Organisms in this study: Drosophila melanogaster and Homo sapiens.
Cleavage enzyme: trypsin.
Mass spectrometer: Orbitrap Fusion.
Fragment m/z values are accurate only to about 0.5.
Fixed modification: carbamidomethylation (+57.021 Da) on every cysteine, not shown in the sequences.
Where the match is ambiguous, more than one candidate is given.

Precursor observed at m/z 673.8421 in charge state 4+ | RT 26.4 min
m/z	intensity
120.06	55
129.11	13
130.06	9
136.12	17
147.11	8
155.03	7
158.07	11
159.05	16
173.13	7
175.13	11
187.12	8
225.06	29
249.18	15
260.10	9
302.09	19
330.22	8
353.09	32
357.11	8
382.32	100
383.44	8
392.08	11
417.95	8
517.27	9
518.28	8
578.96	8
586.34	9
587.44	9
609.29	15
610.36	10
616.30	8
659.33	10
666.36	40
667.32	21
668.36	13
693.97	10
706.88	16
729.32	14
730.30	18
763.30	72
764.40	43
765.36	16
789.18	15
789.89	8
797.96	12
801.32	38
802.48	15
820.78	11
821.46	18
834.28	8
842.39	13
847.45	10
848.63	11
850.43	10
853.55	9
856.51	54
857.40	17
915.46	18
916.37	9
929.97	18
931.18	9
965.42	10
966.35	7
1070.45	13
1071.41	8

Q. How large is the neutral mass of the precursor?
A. By the relation M = (m/z − 1.00728) × 4, M is 2691.339 Da.

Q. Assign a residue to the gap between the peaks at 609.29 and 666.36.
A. That is a gap of 57.07, so it matches glycine (G) (residue mass 57.02).

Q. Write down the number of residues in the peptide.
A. 25 amino acid residues.

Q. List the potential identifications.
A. SHQPGTPSLEHLQLDAFAPGGYTLR - near certain, 99%

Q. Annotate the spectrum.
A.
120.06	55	Imm-F
129.11	13	unassigned
130.06	9	unassigned
136.12	17	Imm-Y
147.11	8	unassigned
155.03	7	unassigned
158.07	11	y1-NH3
159.05	16	unassigned
173.13	7	unassigned
175.13	11	y1
187.12	8	unassigned
225.06	29	b2
249.18	15	unassigned
260.10	9	unassigned
302.09	19	unassigned
330.22	8	unassigned
353.09	32	b3
357.11	8	unassigned
382.32	100	y7++
383.44	8	unassigned
392.08	11	unassigned
417.95	8	unassigned
517.27	9	unassigned
518.28	8	unassigned
578.96	8	unassigned
586.34	9	b11++
587.44	9	unassigned
609.29	15	y5
610.36	10	unassigned
616.30	8	unassigned
659.33	10	unassigned
666.36	40	y6
667.32	21	y6 isotope
668.36	13	unassigned
693.97	10	unassigned
706.88	16	b13++
729.32	14	unassigned
730.30	18	unassigned
763.30	72	y7 or b14++
764.40	43	unassigned
765.36	16	unassigned
789.18	15	unassigned
789.89	8	unassigned
797.96	12	unassigned
801.32	38	unassigned
802.48	15	unassigned
820.78	11	unassigned
821.46	18	unassigned
834.28	8	unassigned
842.39	13	unassigned
847.45	10	b16-H2O++
848.63	11	unassigned
850.43	10	unassigned
853.55	9	unassigned
856.51	54	b16++
857.40	17	unassigned
915.46	18	unassigned
916.37	9	unassigned
929.97	18	b17++
931.18	9	unassigned
965.42	10	b18++
966.35	7	unassigned
1070.45	13	unassigned
1071.41	8	unassigned

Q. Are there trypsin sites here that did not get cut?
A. None.

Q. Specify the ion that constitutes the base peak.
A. The peak at m/z 382.32 belongs to y7++, i.e. the last 7 residues (PGGYTLR), charge 2+.